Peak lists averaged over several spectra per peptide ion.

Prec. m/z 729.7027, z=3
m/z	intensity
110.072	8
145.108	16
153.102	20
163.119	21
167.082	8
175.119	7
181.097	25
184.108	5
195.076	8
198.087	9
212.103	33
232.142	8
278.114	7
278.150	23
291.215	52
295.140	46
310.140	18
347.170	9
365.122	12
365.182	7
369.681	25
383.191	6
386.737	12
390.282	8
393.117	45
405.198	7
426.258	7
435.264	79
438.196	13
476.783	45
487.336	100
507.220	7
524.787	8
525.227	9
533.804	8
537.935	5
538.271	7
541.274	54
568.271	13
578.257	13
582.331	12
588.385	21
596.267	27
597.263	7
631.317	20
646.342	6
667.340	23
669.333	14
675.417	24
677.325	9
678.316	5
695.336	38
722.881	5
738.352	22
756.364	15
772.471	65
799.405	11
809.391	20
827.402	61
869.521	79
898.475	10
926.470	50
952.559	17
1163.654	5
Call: (+144.10)-SPPDQSAVPNT(+79.97)PPSTPVK(+144.10) (99%)
Molecular formula: C87[13C]6H152N23[15N]2O33P
Theoretical neutral mass: 2186.0864 Da
Share of listed intensity explained: 72%
Bond coverage: 13 of 17
Protein match: Alpha-adducin (Add1, Q9QYC0)
Protein positions: 600-617
Species: Mus musculus
What each peak is: 145.11: intact tag; 184.11: int(PN-CO); 212.10: int(PN); 232.14: b1; 291.22: y1; 310.14: int(PPD); 383.19: int(PPST); 386.74: y6++; 390.28: y2; 393.12: int(PNT(+79.97)); 435.26: y7++; 438.20: int(PPDQ); 476.78: y8-H3PO4++; 487.34: y3; 525.23: int(PPDQS); 533.80: y9-H3PO4++; 541.27: b4; 582.33: y10-H3PO4++; 588.39: y4; 596.27: int(PPDQSA); 597.26: int(PPDQSA) isotope; 631.32: y10++; 669.33: b5; 675.42: y5; 738.35: b6-H2O; 756.36: b6; 772.47: y6; 799.41: a7; 809.39: b7-H2O; 827.40: b7; 869.52: y7; 898.48: a8; 926.47: b8; 952.56: y8-H3PO4; 1163.65: y10-H3PO4

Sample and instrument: The biological source of the sample is Mus musculus. Note that fragmentation was by HCD.